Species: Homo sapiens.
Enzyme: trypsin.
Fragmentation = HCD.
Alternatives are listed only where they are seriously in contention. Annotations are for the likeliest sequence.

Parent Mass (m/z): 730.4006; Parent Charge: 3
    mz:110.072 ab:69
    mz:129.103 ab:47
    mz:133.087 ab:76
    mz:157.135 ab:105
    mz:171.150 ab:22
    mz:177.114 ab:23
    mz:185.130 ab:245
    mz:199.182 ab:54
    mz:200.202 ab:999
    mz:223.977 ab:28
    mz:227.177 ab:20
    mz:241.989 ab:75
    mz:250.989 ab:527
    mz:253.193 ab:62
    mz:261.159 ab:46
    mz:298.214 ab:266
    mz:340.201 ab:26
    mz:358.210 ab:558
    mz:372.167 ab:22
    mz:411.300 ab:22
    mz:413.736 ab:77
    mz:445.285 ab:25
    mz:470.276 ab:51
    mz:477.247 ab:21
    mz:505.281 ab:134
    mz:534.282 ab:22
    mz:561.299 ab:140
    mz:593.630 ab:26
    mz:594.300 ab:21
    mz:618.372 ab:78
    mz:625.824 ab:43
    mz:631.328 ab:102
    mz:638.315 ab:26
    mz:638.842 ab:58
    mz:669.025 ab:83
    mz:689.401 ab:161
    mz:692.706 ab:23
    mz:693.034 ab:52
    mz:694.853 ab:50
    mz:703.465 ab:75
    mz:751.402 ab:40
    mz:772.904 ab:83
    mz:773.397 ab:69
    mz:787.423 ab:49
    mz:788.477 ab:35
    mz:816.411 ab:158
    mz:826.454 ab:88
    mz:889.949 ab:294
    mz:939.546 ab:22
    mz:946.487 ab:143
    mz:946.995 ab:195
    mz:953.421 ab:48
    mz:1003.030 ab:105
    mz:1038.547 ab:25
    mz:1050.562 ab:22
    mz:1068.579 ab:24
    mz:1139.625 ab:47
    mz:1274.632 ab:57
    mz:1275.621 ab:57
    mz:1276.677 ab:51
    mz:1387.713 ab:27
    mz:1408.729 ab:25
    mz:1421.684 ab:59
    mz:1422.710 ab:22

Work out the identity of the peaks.
110.072 → imm H
129.103 → y1-H2O
157.135 → a2
185.130 → b2
199.182 → internal II-CO
227.177 → internal II
261.159 → y3
298.214 → b3
340.201 → y4-H2O
358.210 → y4
372.167 → internal FSH
411.300 → b4
413.736 → y8 2+
445.285 → internal AIIF
470.276 → y9 2+
505.281 → y5
561.299 → b10 2+
618.372 → y6
625.824 → b11 2+
631.328 → y17 3+
638.842 → y12 2+
669.025 → y18 3+
689.401 → y7
692.706 → y19 3+
693.034 → y19 3+ 13C
772.904 → y14 2+
816.411 → y15 2+
826.454 → y8
889.949 → y16 2+
939.546 → y9
946.487 → y17 2+
946.995 → y17 2+ 13C
1003.030 → y18 2+
1038.547 → y19 2+
1050.562 → b9
1068.579 → y10
1139.625 → y11
1276.677 → y12

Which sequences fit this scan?
LAIIFSHMHAELHALFPGGK
ID confidence: confident